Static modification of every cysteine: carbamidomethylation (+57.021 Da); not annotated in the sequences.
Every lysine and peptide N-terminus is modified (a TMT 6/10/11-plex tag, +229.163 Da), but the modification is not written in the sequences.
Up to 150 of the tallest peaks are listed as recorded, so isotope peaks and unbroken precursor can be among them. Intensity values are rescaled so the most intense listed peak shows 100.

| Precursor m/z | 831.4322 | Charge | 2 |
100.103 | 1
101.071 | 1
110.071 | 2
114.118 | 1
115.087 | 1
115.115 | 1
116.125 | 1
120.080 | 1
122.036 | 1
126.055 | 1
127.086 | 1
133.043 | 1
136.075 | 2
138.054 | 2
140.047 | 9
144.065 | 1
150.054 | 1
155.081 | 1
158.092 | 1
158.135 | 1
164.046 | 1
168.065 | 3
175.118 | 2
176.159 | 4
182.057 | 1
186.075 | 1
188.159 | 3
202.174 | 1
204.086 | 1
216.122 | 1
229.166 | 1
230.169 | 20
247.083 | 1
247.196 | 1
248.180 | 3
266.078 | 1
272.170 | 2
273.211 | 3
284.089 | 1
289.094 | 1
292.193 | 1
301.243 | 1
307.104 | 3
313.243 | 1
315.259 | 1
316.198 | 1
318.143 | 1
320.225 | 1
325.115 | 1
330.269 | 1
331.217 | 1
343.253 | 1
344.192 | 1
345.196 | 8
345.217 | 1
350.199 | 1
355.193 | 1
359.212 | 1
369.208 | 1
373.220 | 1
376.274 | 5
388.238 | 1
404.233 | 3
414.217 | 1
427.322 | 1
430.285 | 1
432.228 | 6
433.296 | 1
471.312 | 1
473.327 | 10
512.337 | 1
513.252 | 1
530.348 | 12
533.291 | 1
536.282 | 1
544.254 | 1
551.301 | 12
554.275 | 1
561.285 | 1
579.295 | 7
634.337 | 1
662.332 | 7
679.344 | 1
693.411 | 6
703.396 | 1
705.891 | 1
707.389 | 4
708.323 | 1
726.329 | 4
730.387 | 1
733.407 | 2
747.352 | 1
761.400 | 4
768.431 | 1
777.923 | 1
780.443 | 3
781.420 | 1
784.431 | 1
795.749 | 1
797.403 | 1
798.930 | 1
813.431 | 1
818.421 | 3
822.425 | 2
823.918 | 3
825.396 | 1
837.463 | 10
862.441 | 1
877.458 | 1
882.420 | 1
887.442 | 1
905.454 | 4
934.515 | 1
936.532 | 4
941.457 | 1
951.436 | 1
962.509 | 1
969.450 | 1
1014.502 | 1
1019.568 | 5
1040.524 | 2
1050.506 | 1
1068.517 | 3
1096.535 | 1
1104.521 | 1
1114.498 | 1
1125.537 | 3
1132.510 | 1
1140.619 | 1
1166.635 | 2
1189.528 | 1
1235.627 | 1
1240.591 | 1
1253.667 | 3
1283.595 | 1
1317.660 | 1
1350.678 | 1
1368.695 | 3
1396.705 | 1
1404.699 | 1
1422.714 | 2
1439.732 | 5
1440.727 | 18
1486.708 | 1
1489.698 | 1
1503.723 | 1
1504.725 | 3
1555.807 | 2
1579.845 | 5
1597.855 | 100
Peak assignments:
230.169  whole tag
551.301  a3
530.348  y3
473.327  y2
837.463  y6
345.196  b1
579.295  b3
662.332  b4-CH4SO
432.228  b2
693.411  y4
376.274  y1
1019.568  y8-CH4SO
936.532  y7
761.400  b5-CH4SO
905.454  b7-CH4SO
726.329  b4
1125.537  b9-CH4SO
1253.667  y10-CH4SO
780.443  y5
818.421  b6-CH4SO
1068.517  b8-CH4SO
404.233  a2
822.425  precursor-H2O++
1166.635  y9-CH4SO
136.075  imm Y
825.396  b5
1132.510  b8
882.420  b6
969.450  b7
797.403  a5
1189.528  b9
1317.660  y10
561.285  b3-H2O
1104.521  a8
414.217  b2-H2O
951.436  b7-H2O
941.457  a7
512.337  y3-H2O
120.080  imm F
1114.498  b8-H2O
708.323  b4-H2O
318.143  YGP internal
Proposed peptide: DSFM[+15.9949]VGSYGPK [99%]
Monoisotopic mass: 1660.8536 Da; Explained intensity: 40%; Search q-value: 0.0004; Taxon: Nematostella vectensis; Neutral mass: 1660.850 Da; Residues whose order the peaks leave open: none

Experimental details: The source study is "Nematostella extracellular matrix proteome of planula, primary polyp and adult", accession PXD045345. The sample analysed here came from Nematostella vectensis. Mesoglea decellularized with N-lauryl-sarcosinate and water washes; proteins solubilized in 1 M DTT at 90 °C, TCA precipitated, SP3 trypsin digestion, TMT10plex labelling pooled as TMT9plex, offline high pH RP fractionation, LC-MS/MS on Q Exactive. Conditions of this sample: material: decellularized mesoglea (extracellular matrix). The protein sample was treated with trypsin for digestion. Spectra were acquired on Q Exactive.